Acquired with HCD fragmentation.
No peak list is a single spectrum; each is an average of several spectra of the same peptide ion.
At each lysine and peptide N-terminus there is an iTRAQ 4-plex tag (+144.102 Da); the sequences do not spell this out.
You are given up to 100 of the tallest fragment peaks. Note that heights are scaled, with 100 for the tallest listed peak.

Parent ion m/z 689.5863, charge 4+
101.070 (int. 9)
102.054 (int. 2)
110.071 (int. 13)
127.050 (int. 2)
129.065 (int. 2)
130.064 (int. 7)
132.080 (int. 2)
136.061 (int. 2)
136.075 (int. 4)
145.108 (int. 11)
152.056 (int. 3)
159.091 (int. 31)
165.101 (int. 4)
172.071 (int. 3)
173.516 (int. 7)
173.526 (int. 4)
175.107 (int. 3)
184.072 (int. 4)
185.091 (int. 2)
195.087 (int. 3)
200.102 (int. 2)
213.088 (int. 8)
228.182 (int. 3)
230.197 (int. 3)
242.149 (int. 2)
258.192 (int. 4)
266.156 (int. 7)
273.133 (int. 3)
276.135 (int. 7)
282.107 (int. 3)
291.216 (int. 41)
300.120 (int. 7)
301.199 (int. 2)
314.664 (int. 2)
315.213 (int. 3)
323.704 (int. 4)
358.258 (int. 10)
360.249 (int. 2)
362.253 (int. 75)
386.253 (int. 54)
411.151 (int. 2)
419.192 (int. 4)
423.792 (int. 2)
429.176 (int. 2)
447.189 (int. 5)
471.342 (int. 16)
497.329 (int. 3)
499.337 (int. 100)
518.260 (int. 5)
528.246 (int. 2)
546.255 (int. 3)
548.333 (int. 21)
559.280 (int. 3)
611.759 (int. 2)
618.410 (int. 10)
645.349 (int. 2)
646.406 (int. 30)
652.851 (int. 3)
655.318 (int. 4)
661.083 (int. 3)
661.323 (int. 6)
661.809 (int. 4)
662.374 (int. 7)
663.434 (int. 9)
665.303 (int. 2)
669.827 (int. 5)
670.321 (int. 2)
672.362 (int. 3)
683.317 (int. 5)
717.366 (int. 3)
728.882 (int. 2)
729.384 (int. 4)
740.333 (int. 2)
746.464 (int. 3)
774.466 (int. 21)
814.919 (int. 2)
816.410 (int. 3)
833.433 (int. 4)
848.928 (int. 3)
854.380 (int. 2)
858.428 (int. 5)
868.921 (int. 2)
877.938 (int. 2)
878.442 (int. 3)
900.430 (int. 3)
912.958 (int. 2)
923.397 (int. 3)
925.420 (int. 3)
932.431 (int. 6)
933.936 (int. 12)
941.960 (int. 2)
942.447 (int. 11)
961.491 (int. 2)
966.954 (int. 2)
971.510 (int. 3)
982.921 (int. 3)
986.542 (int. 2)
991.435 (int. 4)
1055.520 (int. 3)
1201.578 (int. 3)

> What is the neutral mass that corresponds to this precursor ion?
2754.316 Da [(m/z − 1.00728) × 4].

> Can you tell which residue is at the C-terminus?
Lysine, i.e. K.

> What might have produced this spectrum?
LGALFQPDSFVHGNS(ph)GAGNNWAK
Assignment confidence: 0.95
Other candidates: none

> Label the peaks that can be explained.
101.070: imm. Q
110.071: imm. H
129.065: GA internal
145.108: tag ion
159.091: imm. W
172.071: GN internal
185.091: PD-CO internal
195.087: HG internal
213.088: PD internal
230.197: a1
242.149: GAL internal
258.192: b1
266.156: y3-NH3++
276.135: FQ internal
282.107: PDS-H2O internal
291.216: y1
300.120: PDS internal
315.213: b2
358.258: a3
362.253: y2
386.253: b3
447.189: PDSF internal
471.342: a4
499.337: b4
546.255: PDSFV internal
548.333: y3
618.410: a5
645.349: y4-NH3
646.406: b5
662.374: y4
669.827: y12-H3PO4++
670.321: y12-H3PO4++ iso1
683.317: PDSFVH internal
728.882: b12++
746.464: a6
774.466: b6
816.410: y6-NH3
833.433: y6
848.928: b15-H3PO4++
912.958: b17-H3PO4++
942.447: y17-H3PO4++
961.491: y8
982.921: y17-NH3++
986.542: b8
991.435: y17++
1055.520: b20-H3PO4++
1201.578: y11-H3PO4

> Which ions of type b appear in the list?
b1, b2, b3, b4, b5, b6, b8 and b12.

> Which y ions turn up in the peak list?
y1, y2, y3, y4, y6, y8 and y17.

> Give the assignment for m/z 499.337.
The ion at m/z 499.337 is b4, corresponding to the first 4 residues (LGAL), charge 1+.